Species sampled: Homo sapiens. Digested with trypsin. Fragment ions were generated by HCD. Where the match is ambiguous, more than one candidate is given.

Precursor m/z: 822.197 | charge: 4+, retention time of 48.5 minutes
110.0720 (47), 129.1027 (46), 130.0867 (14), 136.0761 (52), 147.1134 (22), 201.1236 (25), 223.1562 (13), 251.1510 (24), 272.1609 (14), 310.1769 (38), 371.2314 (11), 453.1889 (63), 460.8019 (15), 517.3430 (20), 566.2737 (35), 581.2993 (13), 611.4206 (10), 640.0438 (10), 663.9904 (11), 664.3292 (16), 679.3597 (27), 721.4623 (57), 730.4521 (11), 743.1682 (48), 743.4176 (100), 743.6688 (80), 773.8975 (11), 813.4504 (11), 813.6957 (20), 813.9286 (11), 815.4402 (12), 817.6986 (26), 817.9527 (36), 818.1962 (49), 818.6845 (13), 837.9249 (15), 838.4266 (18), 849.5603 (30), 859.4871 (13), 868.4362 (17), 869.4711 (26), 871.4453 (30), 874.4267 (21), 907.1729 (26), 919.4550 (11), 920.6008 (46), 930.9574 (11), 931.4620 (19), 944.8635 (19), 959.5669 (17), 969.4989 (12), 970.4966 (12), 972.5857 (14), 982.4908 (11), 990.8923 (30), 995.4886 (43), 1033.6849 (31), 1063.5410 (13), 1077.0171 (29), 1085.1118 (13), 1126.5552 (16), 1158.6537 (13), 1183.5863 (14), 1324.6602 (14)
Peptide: WEHLIYQFGGHHELIEYVIAKGKLIYK selected as M+1
Est. probability: 90%
Elemental formula: C159H234N38O38 | Explained intensity: 73% | Protein: Probable imidazolonepropionase (AMDHD1, Q96NU7) | Organism: Homo sapiens
Matched peaks: 743.4176 (y(25) 4+ isotope); 743.6688 (y(25) 4+ 2nd isotope); 453.1889 (b(3)); 721.4623 (y(6)); 136.0761 (Y immonium); 818.1962 (precursor-NH3 4+ 2nd isotope); 743.1682 (y(25) 4+); 110.0720 (H immonium); 920.6008 (y(8)); 129.1027 (y(1)-H2O); 995.4886 (b(16) 2+); 310.1769 (y(2)); 817.9527 (precursor-NH3 4+ isotope); 566.2737 (b(4)); 1033.6849 (y(9)); 849.5603 (y(7)); 1077.0171 (b(17) 2+); 679.3597 (b(5)); 817.6986 (precursor-NH3 4+); 869.4711 (y(22) 3+); 907.1729 (y(23) 3+); 251.1510 (HL internal); 147.1134 (y(1)); 874.4267 (b(14) 2+); 517.3430 (y(9) 2+); 931.4620 (b(15) 2+ isotope); 944.8635 (y(24) 3+); 1126.5552 (b(18) 2+); 664.3292 (b(16) 3+ isotope); 460.8019 (y(8) 2+); 130.0867 (y(1)-NH3); 223.1562 (HL-CO internal); 930.9574 (b(15) 2+); 663.9904 (b(16) 3+)